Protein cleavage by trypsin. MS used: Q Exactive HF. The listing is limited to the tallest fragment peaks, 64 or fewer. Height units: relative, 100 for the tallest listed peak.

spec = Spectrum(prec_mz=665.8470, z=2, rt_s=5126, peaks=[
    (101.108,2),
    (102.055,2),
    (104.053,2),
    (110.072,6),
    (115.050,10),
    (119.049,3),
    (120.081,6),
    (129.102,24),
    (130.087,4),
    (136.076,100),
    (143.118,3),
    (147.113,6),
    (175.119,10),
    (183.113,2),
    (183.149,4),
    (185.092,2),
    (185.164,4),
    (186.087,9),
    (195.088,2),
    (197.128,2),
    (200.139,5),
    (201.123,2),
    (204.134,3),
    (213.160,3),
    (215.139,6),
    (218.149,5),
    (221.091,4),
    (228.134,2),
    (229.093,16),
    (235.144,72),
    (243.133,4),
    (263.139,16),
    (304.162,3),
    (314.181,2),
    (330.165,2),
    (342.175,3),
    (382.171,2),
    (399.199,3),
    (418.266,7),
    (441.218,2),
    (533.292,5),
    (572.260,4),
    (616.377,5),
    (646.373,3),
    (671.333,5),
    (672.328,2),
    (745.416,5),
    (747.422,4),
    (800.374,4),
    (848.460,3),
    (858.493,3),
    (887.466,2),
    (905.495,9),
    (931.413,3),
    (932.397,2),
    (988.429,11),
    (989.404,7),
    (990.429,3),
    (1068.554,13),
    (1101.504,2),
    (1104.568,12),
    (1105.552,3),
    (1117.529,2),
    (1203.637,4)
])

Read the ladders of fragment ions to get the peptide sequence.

The 2+ precursor at m/z 665.8470 corresponds to a neutral mass of 1329.679 Da.

y-ion series, C-terminus onward, starting at 19.018 (water plus a proton):
y1 147.113: +128.095 = K
y2 218.149: +71.036 = A
y4 418.266: +200.117 = a mass that would fit L/I + S, or T + V
y5 533.292: +115.026 = D
y6 646.373: +113.081 = L/I
y7 747.422: +101.049 = T
y8 848.460: +101.038 = T
y9 905.495: +57.035 = G
y10 1068.554: +163.059 = Y
Last y -> MH+ (whole peptide): 262.13 = a mass that would fit V + Y

Putting the steps together: {262.13}YGTTLD{200.117}AK. This is not a full sequence. Read L as L or I.

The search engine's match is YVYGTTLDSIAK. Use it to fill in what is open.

262.13 = YV (calculated 262.132)
200.117 = SI (calculated 200.116)
Calculated mass 1329.682 Da; observed 1329.679 Da.

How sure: near certain
Identified fragments: 136.08 -> immonium Y | 235.14 -> a2 | 129.10 -> y1-H2O | 263.14 -> b2 | 1068.55 -> y10 | 905.50 -> y9 | 418.27 -> y4 | 215.14 -> internal TL | 147.11 -> y1 | 218.15 -> y2 | 533.29 -> y5 | 200.14 -> y2-H2O | 747.42 -> y7 | 130.09 -> y1-NH3 | 221.09 -> internal YG | 848.46 -> y8 | 646.37 -> y6 | 330.17 -> internal TLD | 201.12 -> y2-NH3 | 101.11 -> immonium K | 197.13 -> internal TL-H2O